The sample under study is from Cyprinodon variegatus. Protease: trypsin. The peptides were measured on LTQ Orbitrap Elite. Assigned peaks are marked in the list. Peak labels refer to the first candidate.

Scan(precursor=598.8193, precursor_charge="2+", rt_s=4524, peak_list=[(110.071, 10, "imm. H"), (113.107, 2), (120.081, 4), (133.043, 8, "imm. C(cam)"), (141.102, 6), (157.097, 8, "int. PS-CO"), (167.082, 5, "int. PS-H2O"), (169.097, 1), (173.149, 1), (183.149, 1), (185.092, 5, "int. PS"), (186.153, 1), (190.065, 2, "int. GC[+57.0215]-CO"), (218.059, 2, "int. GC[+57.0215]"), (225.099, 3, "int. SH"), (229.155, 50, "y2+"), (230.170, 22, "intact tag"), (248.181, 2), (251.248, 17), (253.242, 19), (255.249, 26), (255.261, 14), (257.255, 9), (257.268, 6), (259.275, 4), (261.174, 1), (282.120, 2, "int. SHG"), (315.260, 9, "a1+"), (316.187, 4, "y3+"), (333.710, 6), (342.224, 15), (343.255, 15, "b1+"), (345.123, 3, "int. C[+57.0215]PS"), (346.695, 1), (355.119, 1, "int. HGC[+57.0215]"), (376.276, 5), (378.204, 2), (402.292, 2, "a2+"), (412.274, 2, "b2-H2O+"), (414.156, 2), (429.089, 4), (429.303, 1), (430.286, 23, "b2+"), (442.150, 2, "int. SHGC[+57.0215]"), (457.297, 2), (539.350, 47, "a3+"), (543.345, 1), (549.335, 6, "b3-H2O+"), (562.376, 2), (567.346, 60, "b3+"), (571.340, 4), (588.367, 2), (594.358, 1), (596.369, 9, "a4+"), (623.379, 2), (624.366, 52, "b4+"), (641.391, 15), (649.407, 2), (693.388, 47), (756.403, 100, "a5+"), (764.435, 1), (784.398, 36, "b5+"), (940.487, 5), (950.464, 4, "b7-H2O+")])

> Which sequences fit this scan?
[+229.1629]-ISHGC[+57.0215]PSPL, secure

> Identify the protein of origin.
Fructose-bisphosphate aldolase (A0A3Q2EIU3), residues 154 to 162; the same sequence is also encoded elsewhere (other genes: 1).